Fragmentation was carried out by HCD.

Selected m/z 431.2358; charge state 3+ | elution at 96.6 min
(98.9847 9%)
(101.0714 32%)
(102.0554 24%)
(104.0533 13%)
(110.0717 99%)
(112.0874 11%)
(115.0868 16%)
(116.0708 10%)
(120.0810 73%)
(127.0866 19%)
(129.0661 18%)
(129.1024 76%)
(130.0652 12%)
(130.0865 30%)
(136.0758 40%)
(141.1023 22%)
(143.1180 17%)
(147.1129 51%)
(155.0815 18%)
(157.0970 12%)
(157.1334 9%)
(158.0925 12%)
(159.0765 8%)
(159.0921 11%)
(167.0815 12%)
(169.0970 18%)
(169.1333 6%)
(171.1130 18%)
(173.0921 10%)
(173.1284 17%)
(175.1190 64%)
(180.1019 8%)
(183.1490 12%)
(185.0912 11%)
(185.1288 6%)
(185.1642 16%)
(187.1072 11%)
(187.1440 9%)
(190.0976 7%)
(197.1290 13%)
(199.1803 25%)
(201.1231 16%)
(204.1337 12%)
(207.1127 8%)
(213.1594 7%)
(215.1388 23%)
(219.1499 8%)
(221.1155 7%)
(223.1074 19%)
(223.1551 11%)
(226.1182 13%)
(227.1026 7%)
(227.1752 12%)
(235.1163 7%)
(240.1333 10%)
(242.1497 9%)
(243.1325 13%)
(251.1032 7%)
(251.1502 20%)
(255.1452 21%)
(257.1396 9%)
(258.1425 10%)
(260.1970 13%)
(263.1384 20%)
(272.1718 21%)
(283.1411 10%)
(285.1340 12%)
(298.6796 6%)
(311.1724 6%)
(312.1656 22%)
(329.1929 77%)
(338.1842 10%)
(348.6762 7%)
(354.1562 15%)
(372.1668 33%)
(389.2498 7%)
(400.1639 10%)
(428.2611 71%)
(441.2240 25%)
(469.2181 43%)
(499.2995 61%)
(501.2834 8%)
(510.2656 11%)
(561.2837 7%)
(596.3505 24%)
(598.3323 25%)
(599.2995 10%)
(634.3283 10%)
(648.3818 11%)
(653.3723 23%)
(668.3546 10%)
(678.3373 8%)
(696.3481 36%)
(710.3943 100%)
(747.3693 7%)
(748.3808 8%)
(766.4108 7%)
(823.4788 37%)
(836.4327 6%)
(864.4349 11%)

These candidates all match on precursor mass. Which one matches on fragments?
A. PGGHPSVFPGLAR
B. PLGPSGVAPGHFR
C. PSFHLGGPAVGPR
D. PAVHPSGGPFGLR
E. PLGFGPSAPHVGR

C - PSFHLGGPAVGPR. In terms of matched b and y ions, the counts are 2 for A, 1 for B, 16 for C, 2 for D and 1 for E.

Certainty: 0.99
Peaks accounted for: 110.0717 is imm H, 112.0874 is imm R-NH3, 120.0810 is imm F, 127.0866 is internal GP-CO, 141.1023 is internal PA-CO, 143.1180 is internal LG-CO, 155.0815 is internal GP, 157.0970 is a2, 158.0925 is y1-NH3, 167.0815 is b2-H2O, 169.0970 is internal PA, 171.1130 is internal LG, 175.1190 is y1, 185.0912 is b2, 223.1551 is internal HL-CO, 226.1182 is internal GPA, 235.1163 is b4 2+, 251.1502 is internal HL, 255.1452 is y2-NH3, 257.1396 is internal FH-CO, 272.1718 is y2, 283.1411 is internal GGPA, 285.1340 is internal FH, 298.6796 is y6 2+, 312.1656 is y3-NH3, 329.1929 is y3, 348.6762 is b7 2+, 354.1562 is internal SFH-H2O, 372.1668 is internal SFH, 428.2611 is y4, 441.2240 is a4, 469.2181 is b4, 499.2995 is y5, 596.3505 is y6, 653.3723 is y7, 668.3546 is a7, 678.3373 is b7-H2O, 696.3481 is b7, 710.3943 is y8, 823.4788 is y9, 864.4349 is b9